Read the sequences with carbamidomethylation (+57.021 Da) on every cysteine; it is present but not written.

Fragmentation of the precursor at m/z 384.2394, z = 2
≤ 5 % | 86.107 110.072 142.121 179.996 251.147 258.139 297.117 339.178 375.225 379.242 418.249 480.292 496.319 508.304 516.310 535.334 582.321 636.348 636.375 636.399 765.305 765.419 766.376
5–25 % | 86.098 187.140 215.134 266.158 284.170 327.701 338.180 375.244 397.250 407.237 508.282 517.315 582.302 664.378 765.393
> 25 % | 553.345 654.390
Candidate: ITGVLHK
Posterior probability: 0.99
Lower-ranked matches: nothing close
Modifications: none
Chemical formula: C35H62N10O9
Calculated monoisotopic mass: 766.4701 Da
Mass error: -7.6 ppm
Share of listed intensity explained: 77%
Backbone bonds with an ion: 5 of 6
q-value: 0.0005
Organism: Helicobacter pylori
Observed mass: 766.464 Da
Peak assignments: immonium L/I 86.098, immonium H 110.072, a2 187.140, b2 215.134, int LH 251.147, y2-H2O 266.158, y2 284.170, y6^2 327.701, precursor-H2O^2 375.244, y3-H2O 379.242, y3 397.250, int GVLH 407.237, y4 496.319, y5 553.345, y6-H2O 636.375, y6 654.390

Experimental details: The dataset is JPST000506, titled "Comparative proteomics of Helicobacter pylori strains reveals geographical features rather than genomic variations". Conditions of this sample: organism: Helicobacter pylori. Proteolysis: trypsin.